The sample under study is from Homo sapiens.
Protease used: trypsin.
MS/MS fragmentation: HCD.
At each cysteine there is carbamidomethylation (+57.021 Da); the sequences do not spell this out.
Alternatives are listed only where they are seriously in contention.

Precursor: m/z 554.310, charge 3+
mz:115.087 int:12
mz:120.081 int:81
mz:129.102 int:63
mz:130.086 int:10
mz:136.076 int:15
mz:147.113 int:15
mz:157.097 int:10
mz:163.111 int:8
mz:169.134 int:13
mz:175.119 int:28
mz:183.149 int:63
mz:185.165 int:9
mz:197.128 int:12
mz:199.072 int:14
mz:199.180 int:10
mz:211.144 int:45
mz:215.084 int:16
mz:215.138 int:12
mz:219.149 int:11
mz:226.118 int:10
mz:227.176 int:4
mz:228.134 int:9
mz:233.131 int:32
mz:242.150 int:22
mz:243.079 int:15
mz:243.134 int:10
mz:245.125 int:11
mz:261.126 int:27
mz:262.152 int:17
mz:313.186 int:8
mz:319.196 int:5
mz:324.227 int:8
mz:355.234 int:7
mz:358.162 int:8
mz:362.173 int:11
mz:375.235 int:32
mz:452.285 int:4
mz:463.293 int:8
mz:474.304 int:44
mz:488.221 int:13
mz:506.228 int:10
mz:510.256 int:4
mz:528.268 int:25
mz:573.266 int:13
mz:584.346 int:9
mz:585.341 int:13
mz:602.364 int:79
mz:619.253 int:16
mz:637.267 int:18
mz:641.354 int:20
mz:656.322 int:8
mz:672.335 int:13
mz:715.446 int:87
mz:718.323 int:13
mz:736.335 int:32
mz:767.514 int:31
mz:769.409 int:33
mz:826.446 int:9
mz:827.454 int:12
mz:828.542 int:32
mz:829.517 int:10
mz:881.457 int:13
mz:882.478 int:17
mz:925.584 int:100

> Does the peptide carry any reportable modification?
Yes, it bears oxidation on M1.

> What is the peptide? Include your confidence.
M(ox)ITGSMVPLLQVISR
Posterior probability: 0.99

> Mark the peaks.
925.584 → y8
715.446 → y6
602.364 → y5
183.149 → internal PL-CO
211.144 → internal PL
474.304 → y4
233.131 → a2
375.235 → y3
828.542 → y7
736.335 → b7
175.119 → y1
261.126 → b2
242.150 → internal LQ
637.267 → b6
882.478 → b9-CH4SO
262.152 → y2
619.253 → b6-H2O
672.335 → b7-CH4SO
573.266 → b6-CH4SO
488.221 → b5-H2O
585.341 → y5-NH3
718.323 → b7-H2O
197.128 → b2-CH4SO
215.138 → internal IT
245.125 → y2-NH3
362.173 → b3
506.228 → b5
199.180 → internal LL-CO
228.134 → internal QV
584.346 → y5-H2O
463.293 → y8++
324.227 → internal PLL
355.234 → internal LLQ
227.176 → internal LL
452.285 → internal PLLQ

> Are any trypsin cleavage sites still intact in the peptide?
The peptide contains none.

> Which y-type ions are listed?
y1, y2, y3, y4, y5, y6, y7 and y8.

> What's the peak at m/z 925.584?
That's y8 at m/z 925.584, in other words the last 8 residues (PLLQVISR), charge 1+.

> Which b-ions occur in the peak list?
b2, b3, b5, b6 and b7.